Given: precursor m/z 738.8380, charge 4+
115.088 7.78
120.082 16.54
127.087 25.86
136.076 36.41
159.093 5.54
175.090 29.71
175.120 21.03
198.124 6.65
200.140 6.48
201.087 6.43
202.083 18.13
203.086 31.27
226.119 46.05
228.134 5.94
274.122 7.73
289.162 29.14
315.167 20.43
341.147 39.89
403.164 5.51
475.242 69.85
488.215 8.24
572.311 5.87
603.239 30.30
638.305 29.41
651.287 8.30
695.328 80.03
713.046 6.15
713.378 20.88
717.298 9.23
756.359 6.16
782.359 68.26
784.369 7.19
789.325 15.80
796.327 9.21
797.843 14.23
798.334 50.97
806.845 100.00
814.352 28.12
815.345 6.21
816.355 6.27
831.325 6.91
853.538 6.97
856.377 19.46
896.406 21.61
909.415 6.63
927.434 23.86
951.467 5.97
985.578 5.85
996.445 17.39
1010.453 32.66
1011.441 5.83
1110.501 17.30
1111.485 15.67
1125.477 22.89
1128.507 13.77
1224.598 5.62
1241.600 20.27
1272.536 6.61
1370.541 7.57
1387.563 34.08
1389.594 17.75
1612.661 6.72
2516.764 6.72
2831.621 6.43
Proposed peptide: AMAETFYLSNIVPQDFDNNSGYWNR
Conf.: confident, 99%
Calculated monoisotopic mass: 2951.3185 Da
Precursor mass error: +1.5 ppm
Share of listed intensity explained: 86%
Bonds covered: 20 of 24
Source protein: Nuclease EXOG, mitochondrial (EXOG, Q9Y2C4)
Neutral mass: 2951.323 Da
Residues whose order the peaks leave open: A1-M2, T5-F6, S9-N10, P13-Q14
Ions assigned: imm F 120.082, imm Y 136.076, imm W 159.093, a2 175.090, y1 175.120, int PQ-CO 198.124, int NI-CO 200.140, int AE 201.087, int SN 202.083, b2 203.086, int PQ 226.119, int NI 228.134, b3 274.122, y2 289.162, int LSN 315.167, int PQD 341.147, b4 403.164, y3 475.242, int PQDF 488.215, int PQDFD 603.239, y4 638.305, b6 651.287, y5 695.328, y6 782.359, b7-H2O 796.327, y13-H2O++ 797.843, y13-NH3++ 798.334, y13++ 806.845, b7 814.352, y14++ 856.377, y7 896.406, b8-H2O 909.415, b8 927.434, b9-H2O 996.445, y8 1010.453, b10-H2O 1110.501, b10-NH3 1111.485, y9 1125.477, b10 1128.507, b11 1241.600, y10 1272.536, y11-NH3 1370.541, y11 1387.563, y13 1612.661

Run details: The sample analysed here came from Homo sapiens. Peptides were generated by digestion with trypsin. The fragments were produced by HCD.